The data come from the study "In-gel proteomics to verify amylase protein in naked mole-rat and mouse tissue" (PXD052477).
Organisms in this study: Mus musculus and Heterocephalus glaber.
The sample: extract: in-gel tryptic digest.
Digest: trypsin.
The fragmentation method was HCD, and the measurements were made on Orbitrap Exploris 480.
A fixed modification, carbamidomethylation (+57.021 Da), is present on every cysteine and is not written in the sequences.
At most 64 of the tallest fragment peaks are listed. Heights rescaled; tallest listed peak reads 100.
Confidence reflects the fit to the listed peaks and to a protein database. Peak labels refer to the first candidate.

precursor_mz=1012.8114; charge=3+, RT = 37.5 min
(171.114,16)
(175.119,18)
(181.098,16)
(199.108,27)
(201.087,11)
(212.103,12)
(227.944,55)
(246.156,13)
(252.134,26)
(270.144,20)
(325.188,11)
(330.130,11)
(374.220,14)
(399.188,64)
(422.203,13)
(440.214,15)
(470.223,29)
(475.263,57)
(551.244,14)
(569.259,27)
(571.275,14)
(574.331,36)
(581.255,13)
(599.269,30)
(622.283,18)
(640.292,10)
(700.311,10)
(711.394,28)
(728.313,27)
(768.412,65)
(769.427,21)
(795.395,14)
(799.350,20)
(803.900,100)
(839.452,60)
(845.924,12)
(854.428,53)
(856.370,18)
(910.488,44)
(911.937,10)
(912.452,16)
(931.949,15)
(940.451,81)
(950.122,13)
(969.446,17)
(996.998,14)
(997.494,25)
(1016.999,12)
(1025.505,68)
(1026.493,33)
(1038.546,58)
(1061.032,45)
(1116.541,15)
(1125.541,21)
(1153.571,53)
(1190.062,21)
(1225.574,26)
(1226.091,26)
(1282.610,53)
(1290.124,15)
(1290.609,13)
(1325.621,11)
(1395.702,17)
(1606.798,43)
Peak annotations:
175.119	y1
246.156	y2
374.220	y3
475.263	y4
574.331	y5
711.394	y6
768.412	y7
839.452	y8
910.488	y9
1038.546	y10
1153.571	y11
1282.610	y12
1395.702	y13
1606.798	y15
803.900	y15 2+
854.428	y16 2+
911.937	y17 2+
940.451	y18 2+
996.998	y19 2+
1025.505	y20 2+
1061.032	y21 2+
1125.541	y22 2+
1190.062	y23 2+
1225.574	y24 2+
1325.621	y26 2+
950.122	y28 3+
795.395	y15-NH3 2+
1016.999	y20-NH3 2+
1116.541	y22-H2O 2+
440.214	b5-H2O
569.259	b6-H2O
640.292	b7-H2O
171.114	internal GI
181.098	internal TP-H2O
199.108	internal TP
201.087	internal AE
212.103	internal PN
252.134	internal PTA-H2O
270.144	internal PTA
325.188	internal PNL
330.130	internal EAE
399.188	internal PTAE
470.223	internal PTAEA
599.269	internal PTAEAE
997.494	y19 2+ isotope
Leading candidate: STPTAEAEEAGIGDTPNLEDQAAGHVTQAR (prob. 0.99)
Modifications: none; Molecular formula: C124H198N38O51; Calculated monoisotopic mass: 3035.4068 Da; Mass error: +1.8 ppm; Matched intensity: 79%; Organism: Heterocephalus glaber; Neutral mass: 3035.412 Da; Order taken from the database: S1-T2, P3-T4, A5-E6, P16-N17